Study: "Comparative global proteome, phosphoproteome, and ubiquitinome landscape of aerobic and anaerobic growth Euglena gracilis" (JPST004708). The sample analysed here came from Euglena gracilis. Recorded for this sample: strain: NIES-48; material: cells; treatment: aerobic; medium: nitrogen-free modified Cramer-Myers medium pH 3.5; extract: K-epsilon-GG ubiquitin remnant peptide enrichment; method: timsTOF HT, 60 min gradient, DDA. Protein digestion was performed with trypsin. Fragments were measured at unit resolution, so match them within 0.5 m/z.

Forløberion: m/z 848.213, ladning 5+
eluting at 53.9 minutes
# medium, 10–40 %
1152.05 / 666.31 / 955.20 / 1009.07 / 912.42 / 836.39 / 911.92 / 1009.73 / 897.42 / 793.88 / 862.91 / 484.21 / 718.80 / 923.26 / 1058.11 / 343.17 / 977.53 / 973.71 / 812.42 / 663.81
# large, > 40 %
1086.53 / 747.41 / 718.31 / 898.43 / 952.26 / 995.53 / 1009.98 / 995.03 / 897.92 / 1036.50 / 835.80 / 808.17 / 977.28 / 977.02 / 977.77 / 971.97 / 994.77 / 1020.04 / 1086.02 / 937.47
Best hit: TTM[Oxidation]AALYTHHQYIAGFIMTGAFAHGAIFFIRDFDEEK, 0.75 / TTMAALYTHHQYIAGFIM[Oxidation]TGAFAHGAIFFIRDFDEEK, 0.15
Same sequence; the site is what is uncertain.
Source protein: Photosystem I P700 chlorophyll a apoprotein A2 (psaB, P19431)
Location: 366-402
Fragment assignments for the first candidate: 1086.53 = y19^2, 1152.05 = y20^2, 911.92 = b16^2